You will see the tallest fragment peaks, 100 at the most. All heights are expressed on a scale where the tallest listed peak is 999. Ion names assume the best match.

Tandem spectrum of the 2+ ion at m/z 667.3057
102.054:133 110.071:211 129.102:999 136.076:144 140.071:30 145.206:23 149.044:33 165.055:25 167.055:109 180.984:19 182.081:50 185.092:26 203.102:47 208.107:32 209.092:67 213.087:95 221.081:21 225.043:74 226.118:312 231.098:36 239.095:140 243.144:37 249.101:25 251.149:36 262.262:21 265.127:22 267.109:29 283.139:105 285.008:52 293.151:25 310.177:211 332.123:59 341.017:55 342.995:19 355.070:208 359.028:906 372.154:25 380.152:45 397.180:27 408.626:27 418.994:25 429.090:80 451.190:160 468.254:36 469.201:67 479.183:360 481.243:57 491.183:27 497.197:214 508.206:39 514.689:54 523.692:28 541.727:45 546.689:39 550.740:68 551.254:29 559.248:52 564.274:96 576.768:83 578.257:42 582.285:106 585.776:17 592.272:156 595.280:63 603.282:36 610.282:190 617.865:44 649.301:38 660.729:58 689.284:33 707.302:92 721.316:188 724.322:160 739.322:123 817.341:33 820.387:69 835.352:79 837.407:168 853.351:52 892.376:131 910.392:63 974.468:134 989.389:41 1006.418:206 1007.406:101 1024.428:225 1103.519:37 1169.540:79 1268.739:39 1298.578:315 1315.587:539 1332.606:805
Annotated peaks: a1 at 102.054, immonium H at 110.071, immonium Y at 136.076, y1 at 182.081, a2 at 203.102, b2-H2O at 213.087, b2 at 231.098, y2-NH3 at 293.151, y2 at 310.177, a4 at 469.201, b4-H2O at 479.183, y4 at 481.243, b4 at 497.197, b10 2+ at 576.768, y5-NH3 at 578.257, a5 at 582.285, b5-H2O at 592.272, y5 at 595.280, b5 at 610.282, y6-NH3 at 707.302, b6-H2O at 721.316, y6 at 724.322, b6 at 739.322, y7-NH3 at 820.387, b7-H2O at 835.352, y7 at 837.407, b8-H2O at 892.376, b8 at 910.392, y8 at 974.468, b9-H2O at 1006.418, b9-NH3 at 1007.406, b9 at 1024.428, y9 at 1103.519
Call: ETEHLENGNKY (secure)
Bonds covered: 9 of 10
Protein's organism: Homo sapiens
Measured neutral mass: 1332.597 Da
Stretches of unproven order: E1-T2

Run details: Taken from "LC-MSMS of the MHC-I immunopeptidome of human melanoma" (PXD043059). The specimen is from Homo sapiens. Experimental condition: extract: MHC class I immunoprecipitated peptides. Measurement was carried out with no protease digestion. The mass spectrometer was orbitrap.